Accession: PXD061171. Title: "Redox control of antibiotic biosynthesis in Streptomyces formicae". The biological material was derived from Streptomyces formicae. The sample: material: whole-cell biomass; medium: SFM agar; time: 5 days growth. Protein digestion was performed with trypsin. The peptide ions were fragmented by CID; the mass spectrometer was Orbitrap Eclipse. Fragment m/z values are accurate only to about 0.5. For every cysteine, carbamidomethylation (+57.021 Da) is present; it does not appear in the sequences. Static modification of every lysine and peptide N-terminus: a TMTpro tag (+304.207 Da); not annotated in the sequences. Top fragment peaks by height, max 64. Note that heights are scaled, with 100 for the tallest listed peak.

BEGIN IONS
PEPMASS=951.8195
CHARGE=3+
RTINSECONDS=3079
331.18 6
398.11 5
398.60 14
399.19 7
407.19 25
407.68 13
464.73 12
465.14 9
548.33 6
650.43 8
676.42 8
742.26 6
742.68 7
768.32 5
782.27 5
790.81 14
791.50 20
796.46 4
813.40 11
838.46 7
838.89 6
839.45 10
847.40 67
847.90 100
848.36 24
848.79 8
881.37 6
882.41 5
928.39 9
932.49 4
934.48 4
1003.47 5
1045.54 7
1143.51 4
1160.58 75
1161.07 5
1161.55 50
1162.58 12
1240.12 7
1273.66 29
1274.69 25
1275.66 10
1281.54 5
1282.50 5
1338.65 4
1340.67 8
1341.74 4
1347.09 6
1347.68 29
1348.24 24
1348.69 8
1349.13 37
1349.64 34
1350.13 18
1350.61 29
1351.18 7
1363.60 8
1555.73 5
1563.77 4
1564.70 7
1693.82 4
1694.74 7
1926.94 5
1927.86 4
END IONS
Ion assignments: y_2 = 331.18, y_7 2+ = 407.19, y_8 2+ = 464.73, b_3 = 548.33, b_4 = 676.42, y_14 2+ = 742.68, y_15 2+ = 790.81, y_7-NH3 = 796.46, y_7 = 813.40, y_16-H2O 2+ = 838.46, y_16 2+ = 847.90, y_8 = 928.39, b_6 = 932.49, b_7 = 1045.54, b_8-NH3 = 1143.51, b_8 = 1160.58, b_9 = 1273.66, b_9 13C = 1274.69, y_12-NH3 = 1281.54, y_12-NH3 13C = 1282.50, b_12 = 1555.73, y_15-NH3 = 1563.77, y_16 = 1693.82
Peptide matches:
  ATAQQQIDIPGQPASDDQPAGERR - 90%
Modified residues: only the fixed ones
Chemical formula: C112[13C]7H194N36[15N]2O43
Precursor mass error: +1.0 ppm
Species: Streptomyces formicae
Precursor neutral mass: 2852.437 Da
Order not fixed by the main ion series: A1-A3, G11-Q12, P13-D16, Q18-E22